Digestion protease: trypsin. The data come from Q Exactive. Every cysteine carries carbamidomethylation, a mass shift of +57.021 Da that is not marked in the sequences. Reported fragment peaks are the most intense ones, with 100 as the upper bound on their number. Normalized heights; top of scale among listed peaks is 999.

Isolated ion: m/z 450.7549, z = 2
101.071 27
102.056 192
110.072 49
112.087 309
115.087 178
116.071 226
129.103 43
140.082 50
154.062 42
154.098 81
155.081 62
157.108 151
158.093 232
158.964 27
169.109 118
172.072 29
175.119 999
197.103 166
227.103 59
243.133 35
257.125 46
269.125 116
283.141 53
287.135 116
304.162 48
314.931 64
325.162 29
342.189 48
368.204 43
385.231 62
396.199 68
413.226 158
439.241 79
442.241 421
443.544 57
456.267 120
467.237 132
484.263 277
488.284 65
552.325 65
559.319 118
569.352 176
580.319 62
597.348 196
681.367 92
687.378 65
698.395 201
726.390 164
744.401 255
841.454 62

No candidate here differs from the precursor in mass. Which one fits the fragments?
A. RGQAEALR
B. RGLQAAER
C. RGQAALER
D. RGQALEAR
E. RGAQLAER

C: RGQAALER. Number of matched b and y ions: 8 for A, 6 for B, 11 for C, 8 for D and 8 for E.

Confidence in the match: almost certain, 99%
Interpreted peaks:
175.119 y_1
442.241 prec-NH3 2+
112.087 Imm-R-NH3
484.263 b_5
744.401 y_7
158.093 y_1-NH3
698.395 a_7
597.348 b_6
102.056 Imm-E
569.352 a_6
197.103 b_2-NH3
726.390 b_7
413.226 b_4
157.108 y_1-H2O
467.237 b_5-NH3
456.267 a_5
559.319 y_5
287.135 y_2-NH3
396.199 b_4-NH3
687.378 y_6
488.284 y_4
580.319 b_6-NH3
385.231 a_4
304.162 y_2
342.189 b_3
257.125 int(GQA)
243.133 int(LE)
325.162 b_3-NH3
101.071 Imm-Q